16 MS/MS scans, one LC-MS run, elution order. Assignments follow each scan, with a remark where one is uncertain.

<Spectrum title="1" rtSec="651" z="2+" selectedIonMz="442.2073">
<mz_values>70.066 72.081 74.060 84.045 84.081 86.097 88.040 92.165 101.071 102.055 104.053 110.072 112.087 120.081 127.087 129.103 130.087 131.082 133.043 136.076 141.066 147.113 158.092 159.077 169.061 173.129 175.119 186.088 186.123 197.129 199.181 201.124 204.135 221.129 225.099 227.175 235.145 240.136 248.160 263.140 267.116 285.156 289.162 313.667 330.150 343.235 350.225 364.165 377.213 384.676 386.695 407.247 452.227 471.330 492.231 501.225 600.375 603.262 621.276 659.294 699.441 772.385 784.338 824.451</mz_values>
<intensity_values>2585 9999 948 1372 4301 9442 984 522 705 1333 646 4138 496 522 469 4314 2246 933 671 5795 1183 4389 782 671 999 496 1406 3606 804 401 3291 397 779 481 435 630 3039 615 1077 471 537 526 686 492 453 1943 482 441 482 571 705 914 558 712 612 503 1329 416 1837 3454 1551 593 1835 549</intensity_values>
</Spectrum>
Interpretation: VYEDETK (prob. 99%)
Peak annotations:
72.081  imm(V)
74.060  imm(T)
84.045  imm(E-18)
84.081  imm(K-17)
88.040  imm(D)
102.055  imm(E)
129.103  y1-18
130.087  y1-17
136.076  imm(Y)
147.113  y1
235.145  a2
248.160  y2
263.140  b2
492.231  y4
603.262  y5-18
621.276  y5
784.338  y6

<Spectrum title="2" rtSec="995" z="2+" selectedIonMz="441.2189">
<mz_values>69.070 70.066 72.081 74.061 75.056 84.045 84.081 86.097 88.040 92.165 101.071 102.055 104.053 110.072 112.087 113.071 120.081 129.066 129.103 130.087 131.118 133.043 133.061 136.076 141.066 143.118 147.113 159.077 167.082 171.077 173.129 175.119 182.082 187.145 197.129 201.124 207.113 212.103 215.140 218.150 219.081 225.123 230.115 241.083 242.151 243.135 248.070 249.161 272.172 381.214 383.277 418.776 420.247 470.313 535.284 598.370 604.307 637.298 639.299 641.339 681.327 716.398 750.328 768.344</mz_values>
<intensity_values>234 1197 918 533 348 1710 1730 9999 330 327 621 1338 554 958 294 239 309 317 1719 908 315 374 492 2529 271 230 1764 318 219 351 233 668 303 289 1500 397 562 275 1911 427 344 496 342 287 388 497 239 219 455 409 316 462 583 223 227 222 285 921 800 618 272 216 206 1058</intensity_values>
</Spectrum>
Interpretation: IEEEYAK (prob. 99%)
Peak annotations:
84.045  imm(E-18)
84.081  imm(K-17)
86.097  imm(L/I)
102.055  imm(E)
129.103  y1-18
130.087  y1-17
136.076  imm(Y)
147.113  y1
201.124  y2-17
215.140  a2
218.150  y2
225.123  b2-18
243.135  b2
381.214  y3
639.299  y5
750.328  y6-18
768.344  y6

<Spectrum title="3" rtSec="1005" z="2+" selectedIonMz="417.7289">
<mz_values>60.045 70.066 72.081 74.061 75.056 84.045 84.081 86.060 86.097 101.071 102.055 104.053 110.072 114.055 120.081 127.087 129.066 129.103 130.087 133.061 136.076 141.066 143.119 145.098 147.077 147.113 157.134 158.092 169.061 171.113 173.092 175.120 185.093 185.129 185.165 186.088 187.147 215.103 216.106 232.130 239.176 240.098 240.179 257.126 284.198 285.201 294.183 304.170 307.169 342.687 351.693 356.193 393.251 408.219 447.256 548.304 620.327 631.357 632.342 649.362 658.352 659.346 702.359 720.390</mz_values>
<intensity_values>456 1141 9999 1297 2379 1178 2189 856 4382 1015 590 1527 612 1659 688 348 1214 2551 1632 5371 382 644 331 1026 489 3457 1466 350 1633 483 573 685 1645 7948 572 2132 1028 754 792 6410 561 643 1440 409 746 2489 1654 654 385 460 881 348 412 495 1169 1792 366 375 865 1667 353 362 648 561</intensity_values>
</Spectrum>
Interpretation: GQQQVFK (prob. 98%)
Peak annotations:
72.081  imm(V)
84.045  imm(Q-17)
84.081  imm(K-17)
101.071  imm(Q)
120.081  imm(F)
129.103  y1-18
130.087  y1-17
147.113  y1
158.092  a2
169.061  b2-17
186.088  b2
294.183  y2
356.193  int(QQV)
393.251  y3
632.342  y5-17
649.362  y5

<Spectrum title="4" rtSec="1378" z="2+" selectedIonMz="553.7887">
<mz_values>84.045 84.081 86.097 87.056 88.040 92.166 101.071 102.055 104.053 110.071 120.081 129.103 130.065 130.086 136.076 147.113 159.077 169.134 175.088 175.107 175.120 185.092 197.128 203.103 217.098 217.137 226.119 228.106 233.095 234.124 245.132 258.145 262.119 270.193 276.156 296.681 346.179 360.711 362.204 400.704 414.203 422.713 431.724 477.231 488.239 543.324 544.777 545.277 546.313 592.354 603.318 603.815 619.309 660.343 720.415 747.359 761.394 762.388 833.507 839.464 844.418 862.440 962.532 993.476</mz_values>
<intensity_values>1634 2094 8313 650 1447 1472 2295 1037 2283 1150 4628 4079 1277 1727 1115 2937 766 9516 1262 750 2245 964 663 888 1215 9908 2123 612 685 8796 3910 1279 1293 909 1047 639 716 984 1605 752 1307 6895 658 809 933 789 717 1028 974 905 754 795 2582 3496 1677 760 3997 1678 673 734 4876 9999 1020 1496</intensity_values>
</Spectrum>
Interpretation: LMTTGNNTVR (prob. 99%)
Peak annotations:
86.097  imm(L/I)
87.056  imm(N)
104.053  imm(M)
159.077  int(TG)
175.107  int(TT-28)
175.120  y1
185.092  int(TT-18)
203.103  int(TT)
217.137  a2
233.095  int(MT)
245.132  b2
346.179  b3
422.713  y8-18(2+)
431.724  y8(2+)
488.239  y9-18(2+)
544.777  prec-18(2+)
545.277  prec-17(2+)
603.318  y5
660.343  y6
761.394  y7
844.418  y8-18
862.440  y8
993.476  y9

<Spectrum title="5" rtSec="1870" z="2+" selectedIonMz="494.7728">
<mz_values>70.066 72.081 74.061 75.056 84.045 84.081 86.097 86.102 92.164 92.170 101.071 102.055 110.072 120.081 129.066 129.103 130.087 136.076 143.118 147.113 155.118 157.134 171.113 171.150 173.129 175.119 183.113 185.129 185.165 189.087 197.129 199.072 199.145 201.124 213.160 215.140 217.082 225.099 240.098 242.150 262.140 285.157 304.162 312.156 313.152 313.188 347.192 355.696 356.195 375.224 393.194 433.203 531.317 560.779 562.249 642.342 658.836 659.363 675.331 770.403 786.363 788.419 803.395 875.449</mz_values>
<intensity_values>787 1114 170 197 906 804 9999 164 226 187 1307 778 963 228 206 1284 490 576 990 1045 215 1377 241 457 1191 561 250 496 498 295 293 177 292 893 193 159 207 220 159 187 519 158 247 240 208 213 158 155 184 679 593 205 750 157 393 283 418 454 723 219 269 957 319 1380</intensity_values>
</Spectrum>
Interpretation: LSEQGVLDK (prob. 99%)
Peak annotations:
72.081  imm(V)
84.045  imm(E-18)
84.081  imm(K-17)
86.097  imm(L/I)
101.071  imm(Q)
102.055  imm(E)
129.103  y1-18
130.087  y1-17
147.113  y1
173.129  a2
183.113  b2-18
185.165  int(VL-28)
189.087  int(SE-28)
199.072  int(SE-18)
201.124  b2
213.160  int(VL)
217.082  int(SE)
262.140  y2
285.157  int(QGV)
312.156  b3-18
375.224  y3
531.317  y5
642.342  y6-17
770.403  y7-18
788.419  y7
875.449  y8

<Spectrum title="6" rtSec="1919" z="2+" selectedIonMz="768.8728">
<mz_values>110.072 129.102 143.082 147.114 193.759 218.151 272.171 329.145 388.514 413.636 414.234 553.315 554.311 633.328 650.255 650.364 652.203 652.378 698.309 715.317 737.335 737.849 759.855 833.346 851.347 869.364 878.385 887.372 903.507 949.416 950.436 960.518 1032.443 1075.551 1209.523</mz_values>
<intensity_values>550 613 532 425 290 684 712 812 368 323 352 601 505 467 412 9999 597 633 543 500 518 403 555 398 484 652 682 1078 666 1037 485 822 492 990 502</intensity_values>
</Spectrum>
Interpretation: GSSTEDGPGVPPPSPR (prob. 90%)
Peak annotations:
272.171  y2
553.315  y5
633.328  y6-17
650.364  y6
759.855  prec-18(2+)
869.364  b10-18
887.372  b10
903.507  y9
960.518  y10
1075.551  y11

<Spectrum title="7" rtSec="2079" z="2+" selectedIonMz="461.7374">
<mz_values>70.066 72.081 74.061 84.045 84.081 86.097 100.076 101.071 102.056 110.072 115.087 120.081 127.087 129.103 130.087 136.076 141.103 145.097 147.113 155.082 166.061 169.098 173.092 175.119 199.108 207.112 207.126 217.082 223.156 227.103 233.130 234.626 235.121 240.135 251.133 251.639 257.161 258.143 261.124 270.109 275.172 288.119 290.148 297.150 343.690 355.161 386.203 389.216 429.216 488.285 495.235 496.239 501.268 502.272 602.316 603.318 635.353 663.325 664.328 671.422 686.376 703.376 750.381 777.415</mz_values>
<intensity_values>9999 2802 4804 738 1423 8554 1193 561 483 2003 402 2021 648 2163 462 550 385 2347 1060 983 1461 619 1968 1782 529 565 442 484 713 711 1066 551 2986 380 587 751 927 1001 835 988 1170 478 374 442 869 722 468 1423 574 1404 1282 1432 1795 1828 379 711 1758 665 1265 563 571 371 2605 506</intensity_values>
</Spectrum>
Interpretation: ATDFVVDR (prob. 99%)
Peak annotations:
72.081  imm(V)
74.061  imm(T)
120.081  imm(F)
145.097  a2
155.082  b2-18
173.092  b2
175.119  y1
270.109  b3-18
288.119  b3
290.148  y2
389.216  y3
488.285  y4
635.353  y5
750.381  y6

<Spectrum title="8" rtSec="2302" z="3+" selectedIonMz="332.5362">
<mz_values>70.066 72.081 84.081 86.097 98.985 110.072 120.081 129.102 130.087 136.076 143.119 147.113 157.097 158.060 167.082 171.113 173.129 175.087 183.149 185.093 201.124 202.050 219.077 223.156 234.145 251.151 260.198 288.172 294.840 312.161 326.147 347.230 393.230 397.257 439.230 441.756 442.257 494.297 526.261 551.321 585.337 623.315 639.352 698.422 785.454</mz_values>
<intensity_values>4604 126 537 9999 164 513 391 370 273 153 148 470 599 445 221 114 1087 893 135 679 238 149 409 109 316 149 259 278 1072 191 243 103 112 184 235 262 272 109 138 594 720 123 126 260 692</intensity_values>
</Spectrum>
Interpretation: IPSISTHIK (prob. 99%)
Peak annotations:
70.066  imm(P)
84.081  imm(K-17)
86.097  imm(L/I)
110.072  imm(H)
129.102  y1-18
130.087  y1-17
147.113  y1
157.097  int(PS-28)
167.082  int(PS-18)
173.129  int(SI-28)
183.149  a2
185.093  int(PS)
201.124  int(SI)
223.156  int(HI-28)
251.151  int(HI)
260.198  y2
294.840  y8(3+)
326.147  int(STH)
393.230  y7(2+)
397.257  y3
439.230  int(ISTH)
441.756  y8(2+)
442.257  y8(2+)+i
585.337  y5
623.315  int(PSISTH)
698.422  y6
785.454  y7

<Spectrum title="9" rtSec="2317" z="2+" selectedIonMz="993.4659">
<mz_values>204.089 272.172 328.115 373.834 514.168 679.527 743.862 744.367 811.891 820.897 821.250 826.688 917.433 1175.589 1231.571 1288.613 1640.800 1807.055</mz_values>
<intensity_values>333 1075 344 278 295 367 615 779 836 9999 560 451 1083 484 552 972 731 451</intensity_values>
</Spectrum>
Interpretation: DTEPGPTGGGTVGSSGEEVPR (prob. 90%)
Peak annotations:
272.172  y2
328.115  b3-18
743.862  y16(2+)
744.367  y16(2+)+i
811.891  y18-18(2+)
820.897  y18(2+)
917.433  y9
1288.613  y14
1640.800  y18

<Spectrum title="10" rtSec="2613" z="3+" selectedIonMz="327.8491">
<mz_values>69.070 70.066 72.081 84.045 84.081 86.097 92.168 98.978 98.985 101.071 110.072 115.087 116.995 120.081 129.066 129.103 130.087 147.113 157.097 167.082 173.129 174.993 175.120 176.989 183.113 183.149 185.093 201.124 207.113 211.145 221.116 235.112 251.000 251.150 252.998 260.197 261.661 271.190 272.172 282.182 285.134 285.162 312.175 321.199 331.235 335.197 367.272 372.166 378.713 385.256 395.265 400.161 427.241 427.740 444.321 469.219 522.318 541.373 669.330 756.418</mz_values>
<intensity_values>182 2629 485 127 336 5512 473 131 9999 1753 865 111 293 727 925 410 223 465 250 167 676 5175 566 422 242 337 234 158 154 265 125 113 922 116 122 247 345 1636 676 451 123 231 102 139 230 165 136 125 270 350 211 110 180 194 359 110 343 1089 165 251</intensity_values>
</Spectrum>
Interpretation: GAPSFHLPR (prob. 99%)
Peak annotations:
70.066  imm(P)
86.097  imm(L/I)
101.071  a2
110.072  imm(H)
120.081  imm(F)
129.066  b2
175.120  y1
261.661  y4(2+)
272.172  y2
285.162  y7(3+)
335.197  y5(2+)
372.166  int(SFH)
378.713  y6(2+)
385.256  y3
427.241  y7(2+)
427.740  y7(2+)+i
469.219  int(PSFH)
522.318  y4
756.418  y6

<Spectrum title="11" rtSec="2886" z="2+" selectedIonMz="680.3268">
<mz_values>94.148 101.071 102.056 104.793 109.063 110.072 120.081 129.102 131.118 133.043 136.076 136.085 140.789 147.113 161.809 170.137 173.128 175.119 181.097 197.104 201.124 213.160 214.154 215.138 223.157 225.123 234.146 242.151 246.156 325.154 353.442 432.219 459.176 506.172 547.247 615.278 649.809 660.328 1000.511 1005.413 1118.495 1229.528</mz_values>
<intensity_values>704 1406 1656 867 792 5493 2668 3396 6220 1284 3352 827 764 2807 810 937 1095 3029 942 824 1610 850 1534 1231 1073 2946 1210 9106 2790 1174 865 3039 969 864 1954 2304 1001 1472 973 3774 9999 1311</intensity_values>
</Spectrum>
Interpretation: LQLDDDIDGEAR (prob. 99%)
Peak annotations:
101.071  imm(Q)
102.056  imm(E)
175.119  y1
214.154  a2
225.123  b2-17
242.151  b2
246.156  y2
432.219  y4
459.176  int(LDDD)
547.247  y5
660.328  y6
1005.413  y9
1118.495  y10
1229.528  y11-17

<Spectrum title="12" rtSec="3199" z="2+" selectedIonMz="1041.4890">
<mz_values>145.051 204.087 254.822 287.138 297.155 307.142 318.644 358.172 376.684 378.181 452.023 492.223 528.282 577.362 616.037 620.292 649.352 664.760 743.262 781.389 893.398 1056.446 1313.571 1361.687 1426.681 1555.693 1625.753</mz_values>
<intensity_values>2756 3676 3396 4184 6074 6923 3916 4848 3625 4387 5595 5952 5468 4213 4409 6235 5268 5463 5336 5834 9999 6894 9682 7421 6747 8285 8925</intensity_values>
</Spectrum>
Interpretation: VSQAAAELQQYC(cam)IQNAC(cam)K (prob. 90%)
Peak annotations:
287.138  int(SQA)
297.155  b3-18
307.142  y2
358.172  int(SQAA)
378.181  y3
492.223  y4
528.282  b6
620.292  y5
893.398  y7
1056.446  y8
1625.753  y13

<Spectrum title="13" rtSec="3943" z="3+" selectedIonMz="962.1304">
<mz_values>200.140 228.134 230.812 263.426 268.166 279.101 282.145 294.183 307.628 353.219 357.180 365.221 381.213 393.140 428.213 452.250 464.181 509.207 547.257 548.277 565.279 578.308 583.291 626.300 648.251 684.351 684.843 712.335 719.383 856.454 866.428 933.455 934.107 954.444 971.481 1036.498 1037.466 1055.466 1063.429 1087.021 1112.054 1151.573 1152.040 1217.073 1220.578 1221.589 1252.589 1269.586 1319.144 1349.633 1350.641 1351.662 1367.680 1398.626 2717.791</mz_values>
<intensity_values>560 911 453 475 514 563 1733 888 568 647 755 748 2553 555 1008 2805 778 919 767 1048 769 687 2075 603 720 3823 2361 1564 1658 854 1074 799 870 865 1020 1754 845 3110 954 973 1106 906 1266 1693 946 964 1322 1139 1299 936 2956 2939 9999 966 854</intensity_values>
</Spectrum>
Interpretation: SPPVAMETASTGM(ox)AAVPDALDHSPSSTLK (prob. 90%)
Peak annotations:
268.166  int(PVA)
282.145  b3
294.183  int(PPV)
353.219  a4
365.221  int(PPVA)
381.213  b4
452.250  b5
565.279  b6-18
578.308  y11(2+)
583.291  b6
684.351  y13(2+)
712.335  b7
719.383  y7
856.454  y8
954.444  y9-17
971.481  y9
1036.498  y21(2+)
1087.021  y22(2+)
1217.073  y24(2+)
1252.589  y25(2+)
1350.641  y27(2+)
1367.680  y13

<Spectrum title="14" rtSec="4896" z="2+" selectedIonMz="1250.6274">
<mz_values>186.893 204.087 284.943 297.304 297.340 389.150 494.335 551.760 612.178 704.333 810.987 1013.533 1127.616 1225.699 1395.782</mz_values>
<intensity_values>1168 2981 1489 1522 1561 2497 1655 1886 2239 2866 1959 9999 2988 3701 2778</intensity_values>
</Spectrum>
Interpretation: VEC(cam)VGSEGASEGIVLPLVSSNSGPR (prob. 60%); or none of these (prob. 40%)
Peak annotations:
389.150  b3
704.333  y7
1013.533  y10
1225.699  y12
1395.782  y14

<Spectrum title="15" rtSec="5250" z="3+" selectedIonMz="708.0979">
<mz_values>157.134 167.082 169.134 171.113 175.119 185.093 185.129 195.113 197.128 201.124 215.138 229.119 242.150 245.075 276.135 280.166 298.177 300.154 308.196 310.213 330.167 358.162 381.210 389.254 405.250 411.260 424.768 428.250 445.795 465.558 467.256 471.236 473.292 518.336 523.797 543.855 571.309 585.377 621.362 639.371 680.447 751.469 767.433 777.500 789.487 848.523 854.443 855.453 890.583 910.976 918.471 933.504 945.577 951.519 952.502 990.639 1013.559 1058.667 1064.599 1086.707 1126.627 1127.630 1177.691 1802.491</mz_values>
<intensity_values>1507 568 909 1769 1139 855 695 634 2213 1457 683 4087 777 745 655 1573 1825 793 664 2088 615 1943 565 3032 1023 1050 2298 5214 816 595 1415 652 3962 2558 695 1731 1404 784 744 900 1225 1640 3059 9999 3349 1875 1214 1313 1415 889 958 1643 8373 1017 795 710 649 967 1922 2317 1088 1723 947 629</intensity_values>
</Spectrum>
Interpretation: ALEKEPVPSILPPPLIPPSK (prob. 90%)
Peak annotations:
157.134  a2
185.129  b2
280.166  int(PSI-18)
298.177  int(PSI)
308.196  int(LPP)
405.250  int(LPPP)
411.260  int(PSIL)
424.768  y8(2+)
428.250  y4
467.256  b9-18(2+)
473.292  y9(2+)
518.336  int(PPPLI)
523.797  b10-18(2+)
571.309  b5
751.469  y7
767.433  b7
848.523  y8
933.504  b9-18
945.577  y9
951.519  b9
1058.667  y10
1064.599  b10
1177.691  b11

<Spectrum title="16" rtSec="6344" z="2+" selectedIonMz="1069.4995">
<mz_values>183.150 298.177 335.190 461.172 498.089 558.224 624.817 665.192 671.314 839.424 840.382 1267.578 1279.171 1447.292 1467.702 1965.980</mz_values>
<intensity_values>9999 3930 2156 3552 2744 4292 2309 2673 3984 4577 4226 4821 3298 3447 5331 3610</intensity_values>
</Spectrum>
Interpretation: (pyro)-QDSFPISLEQAVTDAAM(ox)TSK (prob. 90%)
Peak annotations:
298.177  int(PIS)
335.190  y3
461.172  b4
558.224  b5
671.314  b6
839.424  y16(2+)
840.382  y8
1267.578  y12
1467.702  y14

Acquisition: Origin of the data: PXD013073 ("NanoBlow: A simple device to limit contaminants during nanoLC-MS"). Taxonomy: Mus musculus. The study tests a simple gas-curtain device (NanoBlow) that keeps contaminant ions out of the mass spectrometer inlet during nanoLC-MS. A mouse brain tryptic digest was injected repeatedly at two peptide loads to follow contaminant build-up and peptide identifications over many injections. Conditions of this sample: material: brain tryptic digest; dose: 100 ng peptide injected. Digest: trypsin. Recorded with HCD fragmentation (instrument: Q Exactive).